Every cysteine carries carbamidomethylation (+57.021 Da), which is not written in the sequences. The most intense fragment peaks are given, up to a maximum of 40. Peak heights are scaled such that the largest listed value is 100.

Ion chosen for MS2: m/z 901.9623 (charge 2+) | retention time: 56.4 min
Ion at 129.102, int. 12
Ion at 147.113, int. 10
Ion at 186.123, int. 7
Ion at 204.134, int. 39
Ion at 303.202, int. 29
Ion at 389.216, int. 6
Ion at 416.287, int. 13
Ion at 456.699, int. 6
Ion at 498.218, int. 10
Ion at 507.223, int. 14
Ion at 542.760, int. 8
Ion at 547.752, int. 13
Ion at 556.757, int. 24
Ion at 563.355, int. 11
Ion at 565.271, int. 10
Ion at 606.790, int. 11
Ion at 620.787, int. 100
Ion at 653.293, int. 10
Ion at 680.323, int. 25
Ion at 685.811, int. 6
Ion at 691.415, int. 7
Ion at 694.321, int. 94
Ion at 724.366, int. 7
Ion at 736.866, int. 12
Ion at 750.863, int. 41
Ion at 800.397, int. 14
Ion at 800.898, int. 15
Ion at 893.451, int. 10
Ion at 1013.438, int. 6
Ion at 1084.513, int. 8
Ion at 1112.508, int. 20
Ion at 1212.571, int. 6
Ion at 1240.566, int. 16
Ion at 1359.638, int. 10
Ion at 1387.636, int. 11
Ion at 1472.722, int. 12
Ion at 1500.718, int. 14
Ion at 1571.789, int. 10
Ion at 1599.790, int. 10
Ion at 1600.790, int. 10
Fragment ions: y1 = 147.113, y2 = 204.134, y3 = 303.202, y4 = 416.287, y5 = 563.355, y6 = 691.415, b6 = 653.293, b8 2+ = 456.699, b9 = 1013.438, b9 2+ = 507.223, b10 = 1112.508, b10 2+ = 556.757, b11 = 1240.566, b11 2+ = 620.787, b12 = 1387.636, b12 2+ = 694.321, b13 = 1500.718, b13 2+ = 750.863, b14 = 1599.790, b14 2+ = 800.397, y1-H2O = 129.102, y2-H2O = 186.123, b10-H2O 2+ = 547.752, b12-NH3 2+ = 685.811, a10 = 1084.513, a11 = 1212.571, a12 = 1359.638, a13 = 1472.722, a14 = 1571.789, precursor-NH3 2+ = 893.451, int(QFL) = 389.216, b14 2+ isotope = 800.898, b14 isotope = 1600.790
Interpretation: ACRAGHVCTVQFLVGK
Reliability: secure
Chemical formula: C77H127N25O21S2; Monoisotopic mass: 1801.9080 Da; Bond coverage: 9 of 15; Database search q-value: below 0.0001; Source protein: Ankyrin repeat domain-containing protein 17 isoform X1 (LOC113496677, A0A7E5VUF2); Organism: Trichoplusia ni

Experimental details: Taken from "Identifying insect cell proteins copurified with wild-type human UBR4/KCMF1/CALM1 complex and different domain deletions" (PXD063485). The sample was prepared from Trichoplusia ni. Experimental condition: strain: High Five cells; material: purified recombinant human UBR4/KCMF1/CALM1 complex with copurified insect proteins; extract: HisTrap affinity and size-exclusion purification. Digestion protease: trypsin. MS2 spectra: HCD, acquired on Orbitrap Exploris 480.